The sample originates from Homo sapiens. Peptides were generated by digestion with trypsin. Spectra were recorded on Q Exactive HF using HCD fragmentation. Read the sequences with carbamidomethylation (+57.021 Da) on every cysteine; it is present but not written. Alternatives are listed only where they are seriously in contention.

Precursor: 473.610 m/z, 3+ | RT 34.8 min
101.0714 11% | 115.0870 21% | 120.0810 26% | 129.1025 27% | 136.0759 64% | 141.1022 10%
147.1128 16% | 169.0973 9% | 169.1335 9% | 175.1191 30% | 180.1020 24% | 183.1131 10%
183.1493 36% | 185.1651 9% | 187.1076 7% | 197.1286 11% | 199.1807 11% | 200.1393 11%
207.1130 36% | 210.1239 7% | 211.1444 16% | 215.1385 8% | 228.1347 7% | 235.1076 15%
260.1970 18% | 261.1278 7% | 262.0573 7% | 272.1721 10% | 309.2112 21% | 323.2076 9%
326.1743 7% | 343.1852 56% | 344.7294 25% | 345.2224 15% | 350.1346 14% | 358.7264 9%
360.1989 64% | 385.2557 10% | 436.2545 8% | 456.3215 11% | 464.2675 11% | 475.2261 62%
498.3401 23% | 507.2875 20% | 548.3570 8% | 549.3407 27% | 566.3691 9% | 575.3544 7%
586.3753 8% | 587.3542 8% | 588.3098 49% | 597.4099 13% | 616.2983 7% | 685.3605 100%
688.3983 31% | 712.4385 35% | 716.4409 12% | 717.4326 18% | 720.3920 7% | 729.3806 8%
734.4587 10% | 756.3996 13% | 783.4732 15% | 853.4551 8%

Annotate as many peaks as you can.
175.1191 → y1 +R
360.1989 → y3 +GQ
475.2261 → y4 +D
588.3098 → y5 +L
685.3605 → y6 +P
343.1852 → y6^2
756.3996 → y7 +A
853.4551 → y8 +P
228.1347 → b2 +QV
566.3691 → b5 +KPL
734.4587 → b7 +PA
210.1239 → b2-18
436.2545 → b4-17
548.3570 → b5-18
549.3407 → b5-17
323.2076 → b6-18^2
716.4409 → b7-18
717.4326 → b7-17
358.7264 → b7-18^2
101.0714 → a1
200.1393 → a2
141.1022 → internal PA-28
169.0973 → internal PA
183.1493 → internal PL-28
211.1444 → internal PL

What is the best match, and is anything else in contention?
* QVKPLPAPLDGQR 99%
Another precursor seems to contribute: YADVIIPR, charge 2, m/z 473.77; its peaks: b2 235.1076, y2 272.1721, b3 350.1346, y3 385.2557, y4 498.3401, y5 597.4099, y6 712.4385, y7 783.4732